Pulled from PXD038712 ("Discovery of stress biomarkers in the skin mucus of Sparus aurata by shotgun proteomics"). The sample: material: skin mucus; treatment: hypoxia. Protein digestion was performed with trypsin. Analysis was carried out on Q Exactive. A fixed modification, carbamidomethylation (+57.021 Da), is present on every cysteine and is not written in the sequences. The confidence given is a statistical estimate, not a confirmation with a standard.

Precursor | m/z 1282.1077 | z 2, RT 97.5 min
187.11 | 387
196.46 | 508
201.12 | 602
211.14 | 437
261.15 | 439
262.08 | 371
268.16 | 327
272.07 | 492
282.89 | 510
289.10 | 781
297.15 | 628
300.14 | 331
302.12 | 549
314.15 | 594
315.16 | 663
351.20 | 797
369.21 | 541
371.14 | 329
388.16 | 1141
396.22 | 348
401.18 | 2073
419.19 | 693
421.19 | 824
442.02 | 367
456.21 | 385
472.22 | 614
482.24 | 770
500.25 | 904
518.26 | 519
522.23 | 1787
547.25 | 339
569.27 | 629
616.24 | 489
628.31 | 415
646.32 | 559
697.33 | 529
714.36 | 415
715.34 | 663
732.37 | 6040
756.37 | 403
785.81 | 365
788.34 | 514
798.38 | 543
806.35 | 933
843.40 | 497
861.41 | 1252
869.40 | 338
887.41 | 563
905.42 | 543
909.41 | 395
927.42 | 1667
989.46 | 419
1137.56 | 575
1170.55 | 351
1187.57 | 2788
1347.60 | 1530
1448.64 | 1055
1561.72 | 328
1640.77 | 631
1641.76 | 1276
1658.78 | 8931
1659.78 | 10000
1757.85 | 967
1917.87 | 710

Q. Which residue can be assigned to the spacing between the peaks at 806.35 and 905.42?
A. That is a gap of 99.07, so it matches valine (V) (residue mass 99.07).

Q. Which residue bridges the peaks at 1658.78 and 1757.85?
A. For a gap of 99.07, the match is valine (V), with residue mass 99.07.

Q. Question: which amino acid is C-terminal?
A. The residue is lysine (K).

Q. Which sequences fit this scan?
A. VTMSVQCVPLTCPTQEPITCNK (very high)

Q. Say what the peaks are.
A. {"int(SV)": 187.11, "b_2": 201.12, "int(PL)": 211.14, "y_2": 261.15, "int(TC)": 262.08, "int(QC)": 289.10, "int(SVQ-H2O)": 297.15, "b_3-H2O": 314.15, "int(SVQ)": 315.16, "int(VQC)": 388.16, "b_4-H2O": 401.18, "b_4": 419.19, "y_3": 421.19, "int(PTQE)": 456.21, "int(PLTC)": 472.22, "b_5-H2O": 500.25, "b_5": 518.26, "y_4": 522.23, "int(PLTCP)": 569.27, "b_6-H2O": 628.31, "b_6": 646.32, "y_6-H2O": 714.36, "y_6-NH3": 715.34, "y_6": 732.37, "b_7-H2O": 788.34, "b_7": 806.35, "y_7-H2O": 843.40, "y_7": 861.41, "b_8-H2O": 887.41, "b_8": 905.42, "y_8": 989.46, "y_10": 1187.57, "y_11": 1347.60, "y_12": 1448.64, "y_13": 1561.72, "y_14-H2O": 1640.77, "y_14-NH3": 1641.76, "y_14": 1658.78, "y_14 iso1": 1659.78, "y_15": 1757.85, "y_16": 1917.87}

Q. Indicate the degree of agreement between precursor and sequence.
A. The theoretical value, m/z 1282.1048, yields a relative error of +2.3 ppm.